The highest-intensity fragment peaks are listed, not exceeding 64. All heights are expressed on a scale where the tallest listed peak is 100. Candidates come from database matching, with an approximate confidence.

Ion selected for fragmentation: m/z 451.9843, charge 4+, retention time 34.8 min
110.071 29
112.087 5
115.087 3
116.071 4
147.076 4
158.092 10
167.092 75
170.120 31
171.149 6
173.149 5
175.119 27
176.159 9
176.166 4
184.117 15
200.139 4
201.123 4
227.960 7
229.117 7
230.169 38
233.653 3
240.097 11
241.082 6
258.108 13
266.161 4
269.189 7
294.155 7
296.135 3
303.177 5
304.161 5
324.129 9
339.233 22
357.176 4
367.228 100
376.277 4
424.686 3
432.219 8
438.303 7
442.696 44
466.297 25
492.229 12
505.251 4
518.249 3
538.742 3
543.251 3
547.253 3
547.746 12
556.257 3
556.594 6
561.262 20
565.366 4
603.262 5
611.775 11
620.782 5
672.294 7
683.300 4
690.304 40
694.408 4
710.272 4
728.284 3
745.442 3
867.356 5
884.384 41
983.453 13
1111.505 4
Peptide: [TMT6plex]-HVVEQVH[Carbamidomethyl]EEQER
Confidence in the match: good
Mods: a TMT 6/10/11-plex tag on the N-terminus and carbamidomethylation on H7; Chemical formula: C73[13C]4H122N23[15N]O26; Precursor error: +0.8 ppm; Share of listed intensity explained: 74%; Cleavages seen: 11 of 11; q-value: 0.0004; Protein match: Paramyosin, long form (Prm, P35415); Location: 694-705; Residues the ladder does not order: none
What each peak is: 110.071 [H immonium], 112.087 [R-NH3 immonium], 158.092 [y1-NH3], 175.119 [y1], 184.117 [b1^2], 201.123 [internal VE-CO], 229.117 [internal VE], 230.169 [whole tag], 233.653 [b2^2], 240.097 [internal EQ-H2O], 258.108 [internal EQ], 266.161 [internal VH[Carbamidomethyl]-CO], 294.155 [internal VH[Carbamidomethyl]], 296.135 [internal H[Carbamidomethyl]E-CO], 304.161 [y2], 324.129 [internal H[Carbamidomethyl]E], 339.233 [a1], 357.176 [internal VEQ], 367.228 [b1], 432.219 [y3], 438.303 [a2], 442.696 [y6^2], 466.297 [b2], 492.229 [y7^2], 543.251 [y4-H2O], 547.253 [y8-H2O^2], 547.746 [y8-NH3^2], 556.257 [y8^2], 561.262 [y4], 565.366 [b3], 611.775 [y9-H2O^2], 620.782 [y9^2], 672.294 [y5-H2O], 690.304 [y5], 694.408 [b4], 867.356 [y6-NH3], 884.384 [y6], 983.453 [y7], 1111.505 [y8]

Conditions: Taxon: Drosophila melanogaster. Experimental condition: material: embryos; time: 18-24 h after egg laying; extract: anti-HA immunoprecipitation; mixed conditions: BRWD3-HA IP and Oregon-R control IP, 3 replicates each. Protease for the digest: trypsin. Instrument used: Orbitrap Fusion. Fragmentation used: HCD.